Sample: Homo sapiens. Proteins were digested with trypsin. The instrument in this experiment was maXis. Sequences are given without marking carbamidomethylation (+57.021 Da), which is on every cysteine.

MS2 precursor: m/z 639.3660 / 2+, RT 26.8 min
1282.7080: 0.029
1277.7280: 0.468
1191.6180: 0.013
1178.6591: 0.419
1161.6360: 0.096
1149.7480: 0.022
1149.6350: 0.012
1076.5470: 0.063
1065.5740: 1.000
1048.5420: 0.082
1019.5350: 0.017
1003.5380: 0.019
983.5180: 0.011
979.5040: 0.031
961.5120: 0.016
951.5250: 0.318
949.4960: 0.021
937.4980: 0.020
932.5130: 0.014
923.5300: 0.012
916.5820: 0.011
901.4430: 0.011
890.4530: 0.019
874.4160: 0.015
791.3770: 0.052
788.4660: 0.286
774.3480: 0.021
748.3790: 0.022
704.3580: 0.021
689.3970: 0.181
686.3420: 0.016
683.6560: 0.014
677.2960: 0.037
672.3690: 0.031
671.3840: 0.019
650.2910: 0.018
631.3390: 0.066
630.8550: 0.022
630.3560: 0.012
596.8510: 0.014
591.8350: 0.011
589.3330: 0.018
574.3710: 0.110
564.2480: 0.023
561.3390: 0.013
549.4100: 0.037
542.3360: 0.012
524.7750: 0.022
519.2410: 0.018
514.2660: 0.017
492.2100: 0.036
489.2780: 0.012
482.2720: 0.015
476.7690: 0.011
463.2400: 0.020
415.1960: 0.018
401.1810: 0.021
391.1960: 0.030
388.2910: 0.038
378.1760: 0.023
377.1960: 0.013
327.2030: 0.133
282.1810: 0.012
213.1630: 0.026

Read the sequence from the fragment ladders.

A precursor at m/z 639.3660 with charge 2+ means a neutral mass of 1276.717 Da.

y ions in order from the C-terminus, measured from water plus a proton (19.018):
y 388.2910: +369.2732 = a gap that this step does not resolve
y 574.3710: +186.0800 = W
y 689.3970: +115.0260 = D
y 788.4660: +99.0690 = V
y 951.5250: +163.0590 = Y
y 1065.5740: +114.0490 = N
y 1178.6591: +113.0851 = L/I
End of the y ladder to MH+: 99.07 = V

b ladder as read from the N-terminus, with a proton (1.007) as the base:
b2 213.1630: +212.1557 = perhaps L/I + V (order unknown)
b3 327.2030: +114.0400 = N
b5 589.3330: +262.1300 = perhaps V + Y (order unknown)
b6 704.3580: +115.0250 = D
b7 890.4530: +186.0950 = W
b8 1003.5380: +113.0850 = L/I
Remaining mass between the last b ion and MH+ - H2O: 256.18 = possibly K + K

The steps fix VLNYVDWL[256.18 Da], where a mass stands for residues that they leave open. L = Leu or Ile.

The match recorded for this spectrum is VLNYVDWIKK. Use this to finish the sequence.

256.18 Da is KK, whose residues add up to 256.190.
The whole peptide comes to 1276.718 Da, against 1276.717 measured.

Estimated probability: 99%
What each peak is: 213.1630 b2, 327.2030 b3, 388.2910 y3, 391.1960 internal LNY, 401.1810 internal VDW, 415.1960 internal DWI, 492.2100 internal NYVD, 514.2660 internal VDWI, 524.7750 y8-NH3++, 561.3390 a5, 564.2480 internal YVDW, 574.3710 y4, 589.3330 b5, 630.3560 prec-H2O++, 630.8550 prec-NH3++, 671.3840 y5-H2O, 672.3690 y5-NH3, 686.3420 b6-H2O, 689.3970 y5, 704.3580 b6, 788.4660 y6, 890.4530 b7, 951.5250 y7, 1003.5380 b8, 1048.5420 y8-NH3, 1065.5740 y8, 1161.6360 y9-NH3, 1178.6591 y9, 1277.7280 prec